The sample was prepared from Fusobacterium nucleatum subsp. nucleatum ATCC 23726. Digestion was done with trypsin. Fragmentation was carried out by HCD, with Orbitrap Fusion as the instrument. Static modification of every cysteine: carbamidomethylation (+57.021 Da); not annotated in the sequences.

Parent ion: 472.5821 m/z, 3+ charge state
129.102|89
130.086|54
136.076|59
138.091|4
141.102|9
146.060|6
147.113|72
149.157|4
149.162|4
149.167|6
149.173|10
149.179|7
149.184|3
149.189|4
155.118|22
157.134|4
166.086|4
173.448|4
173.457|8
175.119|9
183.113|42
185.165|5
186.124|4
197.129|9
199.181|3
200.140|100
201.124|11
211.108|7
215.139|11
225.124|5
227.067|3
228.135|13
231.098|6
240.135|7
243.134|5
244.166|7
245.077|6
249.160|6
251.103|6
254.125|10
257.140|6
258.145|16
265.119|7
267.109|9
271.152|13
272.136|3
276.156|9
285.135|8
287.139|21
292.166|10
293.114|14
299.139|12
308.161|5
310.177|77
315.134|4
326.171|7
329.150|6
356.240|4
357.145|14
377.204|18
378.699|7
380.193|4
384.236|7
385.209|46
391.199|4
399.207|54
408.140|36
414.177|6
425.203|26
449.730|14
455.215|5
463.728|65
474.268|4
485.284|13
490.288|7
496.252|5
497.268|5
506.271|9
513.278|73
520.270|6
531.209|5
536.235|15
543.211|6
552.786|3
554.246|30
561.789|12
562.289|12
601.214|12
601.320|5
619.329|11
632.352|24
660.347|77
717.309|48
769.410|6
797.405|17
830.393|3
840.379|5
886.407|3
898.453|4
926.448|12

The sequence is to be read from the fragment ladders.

Precursor neutral mass is 1414.724 Da (m/z 472.5821, charge state 3+).

From the C-terminus, the y series, with water plus one proton (19.018) as its origin:
y1 147.113: +128.095 = K
y2 276.156: +129.043 = E
y3 377.204: +101.048 = T
y4 490.288: +113.084 = L/I
y5 619.329: +129.041 = E
Delta (MH+ - last y): 796.40 = residues not identified by this step

For the b series, read from the N-terminus and start from a proton (1.007):
b2 271.152: +270.145 = a gap that fits N + R (order open)
b3 384.236: +113.084 = L/I
b4 513.278: +129.042 = E
b5 660.347: +147.069 = F
b6 797.405: +137.058 = H
b7 926.448: +129.043 = E

The steps fix [gap 270.145]LEFHELTEK, where a mass stands for residues that they leave open. Leu and Ile weigh the same, so both are written L.

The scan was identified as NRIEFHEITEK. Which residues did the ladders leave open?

270.145 = NR (calculated 270.144)
Whole peptide: calculated 1414.720 Da, measured 1414.724.

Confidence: 99%
Fragment annotation: 129.102 [y(1)-H2O] | 130.086 [y(1)-NH3] | 147.113 [y(1)] | 254.125 [b(2)-NH3] | 257.140 [b(4)++] | 258.145 [y(2)-H2O] | 271.152 [b(2)] | 276.156 [y(2)] | 356.240 [a(3)] | 377.204 [y(3)] | 378.699 [y(6)++] | 380.193 [HEI internal] | 384.236 [b(3)] | 399.207 [b(6)++] | 414.177 [EFH internal] | 455.215 [b(7)-NH3++] | 463.728 [b(7)++] | 485.284 [a(4)] | 490.288 [y(4)] | 496.252 [b(4)-NH3] | 513.278 [b(4)] | 520.270 [b(8)++] | 561.789 [b(9)-H2O++] | 562.289 [b(9)-H2O++ isotope] | 601.320 [y(5)-H2O] | 619.329 [y(5)] | 632.352 [a(5)] | 660.347 [b(5)] | 769.410 [a(6)] | 797.405 [b(6)] | 898.453 [a(7)] | 926.448 [b(7)]